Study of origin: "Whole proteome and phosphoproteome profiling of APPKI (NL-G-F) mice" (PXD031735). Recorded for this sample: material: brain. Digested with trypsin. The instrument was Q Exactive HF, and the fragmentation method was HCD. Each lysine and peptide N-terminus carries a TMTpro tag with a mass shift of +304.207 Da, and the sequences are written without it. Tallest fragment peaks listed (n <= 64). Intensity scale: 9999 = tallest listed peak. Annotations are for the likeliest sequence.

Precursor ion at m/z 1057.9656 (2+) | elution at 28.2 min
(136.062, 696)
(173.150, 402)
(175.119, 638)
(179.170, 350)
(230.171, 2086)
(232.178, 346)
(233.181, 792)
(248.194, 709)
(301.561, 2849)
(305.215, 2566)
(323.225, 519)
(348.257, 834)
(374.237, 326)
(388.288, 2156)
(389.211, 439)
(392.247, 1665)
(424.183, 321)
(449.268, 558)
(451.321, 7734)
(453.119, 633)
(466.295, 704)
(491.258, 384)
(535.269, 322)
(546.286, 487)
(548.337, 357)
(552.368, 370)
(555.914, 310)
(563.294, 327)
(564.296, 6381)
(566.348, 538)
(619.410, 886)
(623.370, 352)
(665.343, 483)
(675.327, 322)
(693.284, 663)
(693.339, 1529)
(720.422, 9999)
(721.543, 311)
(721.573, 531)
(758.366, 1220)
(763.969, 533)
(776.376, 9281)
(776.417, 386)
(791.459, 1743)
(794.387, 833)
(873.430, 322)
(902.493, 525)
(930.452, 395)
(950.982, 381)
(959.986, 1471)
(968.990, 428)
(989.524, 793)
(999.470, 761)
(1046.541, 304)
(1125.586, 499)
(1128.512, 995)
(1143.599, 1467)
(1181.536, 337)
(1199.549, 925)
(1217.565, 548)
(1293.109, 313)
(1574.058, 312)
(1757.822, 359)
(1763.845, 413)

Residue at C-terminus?
Lysine, i.e. K.

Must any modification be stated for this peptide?
Yes, record phosphorylation on T5 and phosphorylation on S8.

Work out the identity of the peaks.
305.215 is cleaved tag; 392.247 is b(1); 449.268 is b(2); 451.321 is y(1); 546.286 is b(3)-H2O; 548.337 is y(2)-H2O; 564.296 is b(3); 566.348 is y(2); 623.370 is y(3); 665.343 is a(4); 675.327 is b(4)-H2O; 693.339 is b(4); 720.422 is y(4); 776.376 is b(5)-H3PO4; 791.459 is y(5); 873.430 is b(6)-H3PO4; 902.493 is y(6)-H2O; 930.452 is b(7)-H3PO4; 989.524 is y(7)-H3PO4; 1046.541 is y(8)-H3PO4; 1143.599 is y(9)-H3PO4

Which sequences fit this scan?
SGDET[Phospho]PGS[Phospho]EAPGDK [0.99]

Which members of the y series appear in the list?
y1, y2, y3, y4 and y5.

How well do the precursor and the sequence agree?
Computed m/z 1057.9624, giving +3.0 ppm error.

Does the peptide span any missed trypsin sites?
Count: 0.